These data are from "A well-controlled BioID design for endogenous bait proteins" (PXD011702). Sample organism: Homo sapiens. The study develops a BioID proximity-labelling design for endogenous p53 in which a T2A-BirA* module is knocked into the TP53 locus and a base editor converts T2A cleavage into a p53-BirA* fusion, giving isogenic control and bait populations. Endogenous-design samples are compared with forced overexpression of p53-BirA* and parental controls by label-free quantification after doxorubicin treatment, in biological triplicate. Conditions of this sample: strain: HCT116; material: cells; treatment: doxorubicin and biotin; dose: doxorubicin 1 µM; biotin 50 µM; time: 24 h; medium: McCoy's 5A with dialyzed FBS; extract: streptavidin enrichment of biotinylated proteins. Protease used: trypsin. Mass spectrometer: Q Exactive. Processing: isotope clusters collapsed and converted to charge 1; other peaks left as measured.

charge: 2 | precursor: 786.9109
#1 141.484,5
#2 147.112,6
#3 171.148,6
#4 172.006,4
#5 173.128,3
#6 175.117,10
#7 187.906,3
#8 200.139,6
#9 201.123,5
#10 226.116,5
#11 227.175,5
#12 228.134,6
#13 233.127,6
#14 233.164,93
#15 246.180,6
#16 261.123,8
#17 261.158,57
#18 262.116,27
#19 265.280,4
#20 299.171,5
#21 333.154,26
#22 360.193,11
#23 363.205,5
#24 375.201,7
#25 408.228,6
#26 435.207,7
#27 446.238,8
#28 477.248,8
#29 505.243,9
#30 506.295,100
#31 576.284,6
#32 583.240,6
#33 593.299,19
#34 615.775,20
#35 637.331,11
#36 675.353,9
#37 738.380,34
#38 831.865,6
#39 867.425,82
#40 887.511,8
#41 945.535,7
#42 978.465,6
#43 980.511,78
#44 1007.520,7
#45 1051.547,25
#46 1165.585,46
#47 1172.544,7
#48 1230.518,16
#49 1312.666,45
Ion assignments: 147.112 -> y1, 246.180 -> y2, 506.295 -> y4, 637.331 -> y5, 738.380 -> y6, 867.425 -> y7, 980.511 -> y8, 1051.547 -> y9, 1165.585 -> y10, 1312.666 -> y11, 261.158 -> b2, 408.228 -> b3, 593.299 -> b5, 505.243 -> b4-NH3, 576.284 -> b5-NH3, 233.164 -> a2, 233.127 -> PY-CO internal, 261.123 -> PY internal, 262.116 -> FN internal, 299.171 -> NAI internal, 333.154 -> FNA internal, 360.193 -> PYV internal, 375.201 -> LFN internal, 446.238 -> LFNA internal
Candidate peptides:
* FLFNAIETMPYVK | 0.99
Precursor mass error: +0.9 ppm
Matched intensity: 80%
From protein: Ribonucleoside-diphosphate reductase subunit M2 B (RRM2B, Q7LG56)
Position in protein: 154-166
Species: Homo sapiens
Observed mass: 1571.807 Da
Order taken from the database: F1-L2, P10-Y11